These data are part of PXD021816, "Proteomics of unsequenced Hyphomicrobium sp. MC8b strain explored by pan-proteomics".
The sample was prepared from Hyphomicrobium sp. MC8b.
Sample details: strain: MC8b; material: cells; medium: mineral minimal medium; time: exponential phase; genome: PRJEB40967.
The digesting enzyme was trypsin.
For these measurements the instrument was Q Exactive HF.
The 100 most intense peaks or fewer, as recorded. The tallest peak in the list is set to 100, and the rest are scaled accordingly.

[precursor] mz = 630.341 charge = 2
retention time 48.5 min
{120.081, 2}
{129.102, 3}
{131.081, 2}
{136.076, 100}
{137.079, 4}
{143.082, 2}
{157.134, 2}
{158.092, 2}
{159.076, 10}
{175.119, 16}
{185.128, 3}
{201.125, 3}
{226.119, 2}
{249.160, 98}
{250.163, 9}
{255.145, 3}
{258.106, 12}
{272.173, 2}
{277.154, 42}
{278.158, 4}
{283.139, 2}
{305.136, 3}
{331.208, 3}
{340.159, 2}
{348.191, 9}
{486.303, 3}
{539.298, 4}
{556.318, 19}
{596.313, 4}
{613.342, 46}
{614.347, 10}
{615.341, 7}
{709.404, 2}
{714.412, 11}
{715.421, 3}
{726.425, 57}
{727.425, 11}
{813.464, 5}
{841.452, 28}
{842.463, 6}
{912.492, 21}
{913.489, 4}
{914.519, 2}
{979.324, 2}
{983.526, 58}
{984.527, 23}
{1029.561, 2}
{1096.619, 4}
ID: YLAADLGPQGVR (confidence 99%)
Mods: none; Theoretical neutral mass: 1258.6670 Da; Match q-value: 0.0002; Protein: Enoyl-[acyl-carrier-protein] reductase [NADH] (SAMN04488557_3440, A0A1I7NTP9); Protein positions: 180-191; Neutral mass: 1258.667 Da; Order taken from the database: P8-Q9, G10-V11
Interpreted peaks:
  136.076 imm Y
  137.079 imm Y+i
  143.082 internal AA
  157.134 internal LA-CO
  158.092 y1-NH3
  175.119 y1
  185.128 internal LA
  226.119 internal PQ
  249.160 a2
  250.163 a2+i
  258.106 internal AAD
  277.154 b2
  278.158 b2+i
  283.139 internal GPQ
  331.208 y3
  340.159 internal GPQG
  348.191 b3
  539.298 y5-NH3
  556.318 y5
  596.313 y6-NH3
  613.342 y6
  614.347 y6+i
  709.404 y7-NH3
  726.425 y7
  727.425 y7+i
  841.452 y8
  912.492 y9
  913.489 y9+i
  983.526 y10
  984.527 y10+i
  1096.619 y11